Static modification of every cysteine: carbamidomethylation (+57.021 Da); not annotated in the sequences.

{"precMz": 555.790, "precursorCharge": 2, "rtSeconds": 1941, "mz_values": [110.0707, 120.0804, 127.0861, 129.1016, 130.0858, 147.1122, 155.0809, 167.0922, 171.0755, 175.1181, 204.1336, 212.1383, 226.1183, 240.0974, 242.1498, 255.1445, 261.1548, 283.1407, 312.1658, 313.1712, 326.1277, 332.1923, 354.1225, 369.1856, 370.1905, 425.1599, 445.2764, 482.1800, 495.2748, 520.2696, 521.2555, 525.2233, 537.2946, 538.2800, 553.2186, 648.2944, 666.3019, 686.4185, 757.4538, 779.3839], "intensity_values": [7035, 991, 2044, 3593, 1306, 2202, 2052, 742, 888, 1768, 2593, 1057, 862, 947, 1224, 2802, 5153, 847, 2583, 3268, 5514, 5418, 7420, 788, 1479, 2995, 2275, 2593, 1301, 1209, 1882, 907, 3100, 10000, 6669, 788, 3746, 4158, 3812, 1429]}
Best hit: [Formyl]-MGHAGAIIAGGK [highly likely, 90%]
PTMs: formylation on the N-terminus
Formula: C47H79N15O14S
Matched intensity: 64%
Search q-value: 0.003
From protein: Succinate--CoA ligase [ADP/GDP-forming] subunit alpha, mitochondrial (Suclg1, Q9WUM5)
Protein positions: 297-308
Observed mass: 1109.565 Da
Order taken from the database: M1-H3
Ions assigned:
354.1225 → b_3
110.0707 → imm(H)
553.2186 → b_6
326.1277 → a_3
332.1923 → y_4
261.1548 → y_3
686.4185 → y_8
757.4538 → y_9
666.3019 → b_7
129.1016 → y_1-18
425.1599 → b_4
204.1336 → y_2
482.1800 → b_5
445.2764 → y_5
147.1122 → y_1
779.3839 → b_8
130.0858 → y_1-17
242.1498 → internal-GAI
525.2233 → a_6
648.2944 → b_7-18

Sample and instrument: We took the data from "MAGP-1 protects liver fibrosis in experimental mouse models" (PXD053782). Source species: Mus musculus. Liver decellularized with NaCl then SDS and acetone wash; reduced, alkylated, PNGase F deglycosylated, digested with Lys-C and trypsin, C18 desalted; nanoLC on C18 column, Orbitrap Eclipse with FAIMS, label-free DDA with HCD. The sample: material: liver extracellular matrix scaffold; genotype: wild type (Mfap2+/+ littermate); treatment: carbon tetrachloride (CCl4) injection; time: 8 weeks of CCl4; extract: decellularized insoluble matrix, in-solution digest. The protease used was trypsin. MS2 fragmentation method: HCD.